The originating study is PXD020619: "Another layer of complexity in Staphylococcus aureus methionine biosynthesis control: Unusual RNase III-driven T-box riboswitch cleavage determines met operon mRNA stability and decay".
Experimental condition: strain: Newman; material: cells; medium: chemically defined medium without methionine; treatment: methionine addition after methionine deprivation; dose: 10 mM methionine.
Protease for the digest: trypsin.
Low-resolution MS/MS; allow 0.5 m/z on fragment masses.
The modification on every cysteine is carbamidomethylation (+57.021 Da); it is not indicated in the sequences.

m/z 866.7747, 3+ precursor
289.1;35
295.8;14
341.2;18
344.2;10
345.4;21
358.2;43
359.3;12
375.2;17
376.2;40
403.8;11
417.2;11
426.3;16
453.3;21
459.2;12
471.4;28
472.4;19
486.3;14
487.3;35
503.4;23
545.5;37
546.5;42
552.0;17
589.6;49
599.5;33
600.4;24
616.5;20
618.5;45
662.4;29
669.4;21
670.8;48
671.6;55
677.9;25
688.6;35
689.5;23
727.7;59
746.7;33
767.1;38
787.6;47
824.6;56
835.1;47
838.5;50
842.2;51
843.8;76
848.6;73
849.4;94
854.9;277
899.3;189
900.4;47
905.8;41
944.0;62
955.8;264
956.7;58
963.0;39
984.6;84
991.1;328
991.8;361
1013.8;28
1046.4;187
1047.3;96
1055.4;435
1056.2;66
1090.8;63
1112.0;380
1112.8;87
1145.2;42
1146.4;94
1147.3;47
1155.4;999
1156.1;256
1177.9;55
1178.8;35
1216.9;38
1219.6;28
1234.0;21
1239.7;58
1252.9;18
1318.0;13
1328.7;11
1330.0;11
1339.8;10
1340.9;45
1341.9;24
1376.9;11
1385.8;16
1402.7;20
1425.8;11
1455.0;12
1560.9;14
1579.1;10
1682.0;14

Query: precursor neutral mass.
First m/z − 1.00728, then × 3: 2597.302 Da.

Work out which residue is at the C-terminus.
L/I, leucine or isoleucine.

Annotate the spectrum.
546.5 (y10++); 671.6 (y12++); 842.2 (y15++); 955.8 (y17++); 991.8 (y18++); 1055.4 (y19++); 1112.0 (y20++); 1155.4 (y21++); 1219.6 (y22++); 289.1 (b2); 376.2 (b3); 1046.4 (y19-H2O++); 358.2 (b3-H2O); 1239.7 (b11-H2O); 1402.7 (b12-H2O); 899.3 (y16++ or b8-NH3); 359.3 (b3-H2O 13C)

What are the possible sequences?
CQSLQAIDEVLYSGQTGM[Oxidation]LSLRL - probable, 90%

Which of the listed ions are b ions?
b2 and b3.